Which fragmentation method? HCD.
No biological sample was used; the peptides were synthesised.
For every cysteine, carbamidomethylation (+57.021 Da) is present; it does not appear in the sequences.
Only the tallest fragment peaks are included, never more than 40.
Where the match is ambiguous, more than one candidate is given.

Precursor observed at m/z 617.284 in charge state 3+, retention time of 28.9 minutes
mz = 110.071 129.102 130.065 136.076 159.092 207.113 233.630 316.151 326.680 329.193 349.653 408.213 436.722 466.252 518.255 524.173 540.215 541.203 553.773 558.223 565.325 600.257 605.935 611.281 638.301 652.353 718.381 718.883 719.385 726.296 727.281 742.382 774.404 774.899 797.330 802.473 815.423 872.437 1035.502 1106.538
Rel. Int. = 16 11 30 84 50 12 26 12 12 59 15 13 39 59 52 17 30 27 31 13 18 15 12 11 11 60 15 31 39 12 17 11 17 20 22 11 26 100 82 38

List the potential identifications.
QGSGNNWAYGYSVHGPR (very high, 99%)

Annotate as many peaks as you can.
imm. H 110.071 | imm. Y 136.076 | imm. W 159.092 | y4++ 233.630 | y6++ 326.680 | y3 329.193 | y7++ 408.213 | y8++ 436.722 | y4 466.252 | y9++ 518.255 | b6-H2O 540.215 | b6-NH3 541.203 | y10++ 553.773 | b6 558.223 | y5 565.325 | precursor-H2O+++ 611.281 | y11-NH3++ 638.301 | y6 652.353 | b7-H2O 726.296 | b7-NH3 727.281 | b8-H2O 797.330 | y7 815.423 | y8 872.437 | y9 1035.502 | y10 1106.538

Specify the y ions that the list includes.
y3, y4, y5, y6, y7, y8, y9 and y10.

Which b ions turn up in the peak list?
b6.